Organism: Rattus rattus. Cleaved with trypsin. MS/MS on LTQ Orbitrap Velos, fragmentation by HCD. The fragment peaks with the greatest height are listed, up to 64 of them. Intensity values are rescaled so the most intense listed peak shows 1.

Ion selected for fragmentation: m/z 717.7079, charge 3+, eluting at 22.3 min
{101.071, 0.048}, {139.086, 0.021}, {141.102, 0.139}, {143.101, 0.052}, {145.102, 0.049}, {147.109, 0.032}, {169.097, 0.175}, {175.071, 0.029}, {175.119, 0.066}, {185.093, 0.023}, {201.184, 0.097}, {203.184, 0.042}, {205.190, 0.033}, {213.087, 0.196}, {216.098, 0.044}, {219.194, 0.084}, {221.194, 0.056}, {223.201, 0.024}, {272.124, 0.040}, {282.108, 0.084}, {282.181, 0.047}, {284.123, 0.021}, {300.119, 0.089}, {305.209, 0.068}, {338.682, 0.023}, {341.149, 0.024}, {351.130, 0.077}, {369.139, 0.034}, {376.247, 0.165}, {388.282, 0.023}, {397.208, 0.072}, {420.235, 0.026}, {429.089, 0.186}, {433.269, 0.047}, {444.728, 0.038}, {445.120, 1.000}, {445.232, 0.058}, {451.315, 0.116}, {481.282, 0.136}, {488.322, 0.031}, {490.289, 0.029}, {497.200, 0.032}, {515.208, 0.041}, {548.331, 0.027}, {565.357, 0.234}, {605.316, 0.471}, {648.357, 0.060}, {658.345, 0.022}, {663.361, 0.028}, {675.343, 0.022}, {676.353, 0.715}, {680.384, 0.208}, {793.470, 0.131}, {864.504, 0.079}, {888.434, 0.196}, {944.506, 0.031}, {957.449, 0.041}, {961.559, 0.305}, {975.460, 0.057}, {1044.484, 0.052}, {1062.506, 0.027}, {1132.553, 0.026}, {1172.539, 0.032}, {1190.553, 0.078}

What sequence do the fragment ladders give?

With a charge of 3+, the precursor at m/z 717.7079 amounts to 2150.102 Da as a neutral molecule.

y series (read from the C-terminus; start 19.018, water plus a proton):
y1 451.315: +432.297 = K(+304.21)
y2 565.357: +114.042 = N
y3 680.384: +115.027 = D
y4 793.470: +113.086 = L/I
y5 864.504: +71.034 = A
y6 961.559: +97.055 = P
From the final y ion to the full peptide (MH+): 1189.55 = a gap that this step does not resolve

In the b series, reading runs from the N-terminus and begins at a proton (1.007):
b1 376.247: +375.240 = A with the terminal +304.21
b2 433.269: +57.022 = G
b3 490.289: +57.020 = G
b4 605.316: +115.027 = D
b5 676.353: +71.037 = A
b7 888.434: +212.081 = possibly D + P (order not shown)
b8 975.460: +87.026 = S
b10 1190.553: +215.093 = possibly N + T, or Q + S (order not shown)

What the steps support is (+304.21)-AGGDA(212.081 Da)S(215.093 Da)PALDNK(+304.21); they leave the rest open. Mass does not tell L from I, so L stands for either.

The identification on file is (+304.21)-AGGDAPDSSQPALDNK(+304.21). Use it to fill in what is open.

- PD: calculated 212.080, observed 212.081
- SQ: calculated 215.091, observed 215.093
Calculated mass 2150.106 Da; observed 2150.102 Da.

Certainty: near certain, 99%
Annotated peaks:
mz,ion
101.071,Imm-Q
141.102,int AP-28
169.097,int AP
175.071,int SS
185.093,int PD-28
213.087,int PD
216.098,int SQ
282.108,int PDS-18
282.181,int PAL
284.123,int DAP
300.119,int PDS
305.209,cleaved tag
341.149,int GDAP
376.247,b1
397.208,int PALD
433.269,b2
451.315,y1
481.282,y6^2
490.289,b3
515.208,int PDSSQ
548.331,y2-17
565.357,y2
605.316,b4
648.357,a5
658.345,b5-18
663.361,y3-17
676.353,b5
680.384,y3
793.470,y4
864.504,y5
888.434,b7
957.449,b8-18
961.559,y6
975.460,b8
1044.484,b9-18
1172.539,b10-18
1190.553,b10